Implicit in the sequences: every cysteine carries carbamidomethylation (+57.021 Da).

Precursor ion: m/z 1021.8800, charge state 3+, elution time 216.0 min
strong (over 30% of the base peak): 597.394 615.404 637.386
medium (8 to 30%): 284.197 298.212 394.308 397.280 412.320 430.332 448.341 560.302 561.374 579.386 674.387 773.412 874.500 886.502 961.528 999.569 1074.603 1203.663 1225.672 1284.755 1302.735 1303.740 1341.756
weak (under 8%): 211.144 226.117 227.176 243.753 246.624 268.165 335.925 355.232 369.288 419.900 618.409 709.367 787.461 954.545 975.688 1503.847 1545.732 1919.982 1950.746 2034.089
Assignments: 674.387 -> y6+, 787.461 -> y7+ +L, 874.500 -> y8+ +S, 961.528 -> y9+ +S, 1074.603 -> y10+ +I, 1284.755 -> y12+ +PL, 1341.756 -> y13+ +G, 284.197 -> b3+ +LVA, 355.232 -> b4+ +A, 560.302 -> y5-NH3+, 268.165 -> int GPL
Peptide call: LVAAPLFELYDNAAAYGPLISSLPTTLSR, high, 90%
Elemental formula: C142H223N33O42; Bond coverage: 9 of 28; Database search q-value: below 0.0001; Source protein: Cleavage and polyadenylation specificity factor subunit 5 (cfim-1, Q93716); Location: 190-218; Taxon: Caenorhabditis elegans; Precursor neutral mass: 3062.618 Da; Order not shown by the fragments: L1-A3, P5-Y16, P18-L19, P24-R29

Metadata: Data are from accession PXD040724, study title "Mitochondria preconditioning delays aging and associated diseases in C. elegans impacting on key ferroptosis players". Biological source: Caenorhabditis elegans. The study asks whether mild iron depletion, through frataxin silencing or the iron chelator bipyridine, protects C. elegans against hypoxia-, age- and proteotoxicity-induced neuromuscular decline, possibly by counteracting ferroptosis. Proteomics of worm lysates was used to examine the mechanism. About 4000 worms per sample lysed with a TissueLyser II, in-solution tryptic digestion, micro-SPE clean-up, LC-MS/MS on a Q Exactive. Conditions of this sample: material: whole worms; extract: tryptic digest of worm lysate. The proteins had been digested by trypsin. Acquisition instrument: Q Exactive.